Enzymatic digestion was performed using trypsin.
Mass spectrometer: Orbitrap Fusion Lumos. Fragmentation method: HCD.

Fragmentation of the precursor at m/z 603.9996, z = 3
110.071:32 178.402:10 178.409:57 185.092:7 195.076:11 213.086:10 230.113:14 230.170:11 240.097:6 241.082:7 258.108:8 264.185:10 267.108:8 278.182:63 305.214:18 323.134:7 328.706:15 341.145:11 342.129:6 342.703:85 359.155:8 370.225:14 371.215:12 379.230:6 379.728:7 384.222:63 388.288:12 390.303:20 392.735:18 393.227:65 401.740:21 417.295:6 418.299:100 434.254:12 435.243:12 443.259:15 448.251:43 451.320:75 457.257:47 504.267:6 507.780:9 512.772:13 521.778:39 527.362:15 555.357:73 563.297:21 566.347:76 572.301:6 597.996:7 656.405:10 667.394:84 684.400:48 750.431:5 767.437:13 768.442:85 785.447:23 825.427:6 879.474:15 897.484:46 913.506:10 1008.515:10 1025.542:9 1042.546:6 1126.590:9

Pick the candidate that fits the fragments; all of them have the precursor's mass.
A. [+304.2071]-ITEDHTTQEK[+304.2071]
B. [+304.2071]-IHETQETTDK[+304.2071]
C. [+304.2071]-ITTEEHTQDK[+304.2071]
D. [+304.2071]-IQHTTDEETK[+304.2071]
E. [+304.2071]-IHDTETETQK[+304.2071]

B: [+304.2071]-IHETQETTDK[+304.2071]. b and y ions matched: 2 for A, 19 for B, 3 for C, 4 for D and 4 for E.

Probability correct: 99%
Explained peaks:
  418.299 b1
  342.703 b3^2
  768.442 y4
  667.394 y3
  566.347 y2
  451.320 y1
  555.357 b2
  393.227 b4^2
  278.182 b2^2
  384.222 b4-H2O^2
  684.400 b3
  457.257 b5^2
  897.484 y5
  448.251 b5-H2O^2
  521.778 b6^2
  110.071 Imm-H
  785.447 b4
  563.297 b7-H2O^2
  390.303 a1
  305.214 whole tag
  879.474 y5-H2O
  527.362 a2
  230.113 TQ internal
  767.437 b4-H2O
  512.772 b6-H2O^2
  341.145 ETQ-H2O internal
  1008.515 y6-NH3
  913.506 b5
  656.405 a3
  1126.590 y7
  1025.542 y6
  359.155 ETQ internal
  267.108 HE internal
  258.108 QE internal
  597.996 parent-H2O^3
  1042.546 b6
  240.097 QE-H2O internal
  572.301 b7^2
  504.267 y6-H2O^2
  750.431 y4-H2O